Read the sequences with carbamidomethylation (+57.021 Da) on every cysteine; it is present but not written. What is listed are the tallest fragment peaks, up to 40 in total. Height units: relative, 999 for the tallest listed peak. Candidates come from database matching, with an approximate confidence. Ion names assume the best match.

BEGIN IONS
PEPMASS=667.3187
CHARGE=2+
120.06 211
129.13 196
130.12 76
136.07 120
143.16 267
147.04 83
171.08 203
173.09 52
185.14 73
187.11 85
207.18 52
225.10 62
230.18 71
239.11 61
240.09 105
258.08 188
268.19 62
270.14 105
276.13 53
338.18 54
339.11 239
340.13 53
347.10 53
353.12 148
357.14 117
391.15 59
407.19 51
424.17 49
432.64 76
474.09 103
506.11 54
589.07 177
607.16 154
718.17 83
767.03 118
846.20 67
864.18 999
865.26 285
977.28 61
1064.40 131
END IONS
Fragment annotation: 129.13: y1-18, 143.16: a2, 147.04: y1, 171.08: b2, 258.08: y2-18, 270.14: b3, 276.13: y2, 339.11: b4-18, 357.14: b4, 391.15: y3, 432.64: y7^2, 506.11: y4, 607.16: y5, 846.20: y7-18, 864.18: y7, 865.26: y7 13C, 977.28: y8, 1064.40: y9
Call: GLVSIPCTDDEK
Assignment confidence: 99%
Other possibilities: nothing close
PTMs: only the fixed ones | Error: -0.2 ppm | Explained intensity: 63% | Backbone bonds with an ion: 9 of 11 | Species: Plasmodium berghei | Neutral mass: 1332.623 Da

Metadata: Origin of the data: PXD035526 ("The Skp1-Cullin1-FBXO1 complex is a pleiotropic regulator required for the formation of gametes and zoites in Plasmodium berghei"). Sampled organism(s): Plasmodium berghei anka. The study examines the role of the SKP1/Cullin1/FBXO1 E3 ubiquitin ligase complex across Plasmodium berghei development. These runs are anti-HA co-immunoprecipitations of HA-tagged complex components (for example RBX1, SKP1, FBXO1, FBXL2, CDPK1) from purified gametocytes or ookinetes, compared with untagged wild-type controls, to identify interacting proteins. Sample conditions: strain: ANKA; extract: anti-HA co-immunoprecipitation. The fragment scans are low resolution (about ±0.5 m/z).